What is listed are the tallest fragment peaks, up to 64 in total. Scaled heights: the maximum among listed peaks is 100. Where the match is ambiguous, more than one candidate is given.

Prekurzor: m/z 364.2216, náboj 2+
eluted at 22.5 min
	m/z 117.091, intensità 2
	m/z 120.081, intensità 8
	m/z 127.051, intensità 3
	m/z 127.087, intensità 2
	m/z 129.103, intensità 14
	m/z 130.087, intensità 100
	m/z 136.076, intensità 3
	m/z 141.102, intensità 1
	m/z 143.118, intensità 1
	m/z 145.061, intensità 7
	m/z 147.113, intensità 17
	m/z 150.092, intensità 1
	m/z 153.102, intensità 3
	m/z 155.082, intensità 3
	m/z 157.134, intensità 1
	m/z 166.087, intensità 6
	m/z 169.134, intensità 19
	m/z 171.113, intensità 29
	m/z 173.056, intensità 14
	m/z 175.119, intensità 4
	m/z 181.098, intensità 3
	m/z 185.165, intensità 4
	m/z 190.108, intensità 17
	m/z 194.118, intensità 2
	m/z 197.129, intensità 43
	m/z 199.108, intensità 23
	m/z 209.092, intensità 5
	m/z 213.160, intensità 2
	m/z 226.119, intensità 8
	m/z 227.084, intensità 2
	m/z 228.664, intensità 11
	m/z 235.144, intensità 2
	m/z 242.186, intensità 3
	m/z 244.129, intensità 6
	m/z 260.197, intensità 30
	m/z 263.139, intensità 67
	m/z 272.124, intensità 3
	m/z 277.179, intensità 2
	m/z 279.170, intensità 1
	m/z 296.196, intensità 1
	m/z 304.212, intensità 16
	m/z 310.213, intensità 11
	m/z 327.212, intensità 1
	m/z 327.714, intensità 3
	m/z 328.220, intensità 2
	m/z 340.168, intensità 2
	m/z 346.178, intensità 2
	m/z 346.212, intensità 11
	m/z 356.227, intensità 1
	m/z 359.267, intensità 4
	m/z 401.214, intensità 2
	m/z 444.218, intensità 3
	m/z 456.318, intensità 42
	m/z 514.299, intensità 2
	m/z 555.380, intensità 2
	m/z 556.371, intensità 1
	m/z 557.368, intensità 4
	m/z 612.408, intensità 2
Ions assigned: 147.113 = y(1) +K | 260.197 = y(2) +I | 359.267 = y(3) +V | 456.318 = y(4) +P | 228.664 = y(4)(2+) | 612.408 = y(6) +GV | 173.056 = b(2) +DG | 272.124 = b(3) +V | 129.103 = y(1)-H2O | 130.087 = y(1)-NH3 | 242.186 = y(2)-H2O | 145.061 = a(2) | 244.129 = a(3) | 169.134 = int(VP-CO) | 185.165 = int(VI-CO) | 197.129 = int(VP) | 213.160 = int(VI) | 296.196 = int(VPV) | 310.213 = int(PVI)
Candidates, best first:
#1 DGVPVIK | secure
Mods: none
Chemical formula: C33H58N8O10
Monoisotopic mass: 726.4276 Da
Mass error: +1.5 ppm
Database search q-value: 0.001
Stretches of unproven order: none

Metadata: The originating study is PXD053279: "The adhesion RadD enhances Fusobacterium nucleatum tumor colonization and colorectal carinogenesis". Derived from Homo sapiens. Experimental condition: strain: HCT116 (prey membrane proteins); material: streptavidin pull-down eluate; genotype: wild type F. nucleatum bait; treatment: bait: biotinylated F. nucleatum membrane proteins. The enzyme used for digestion was trypsin. MS2 spectra: HCD, acquired on Q Exactive HF.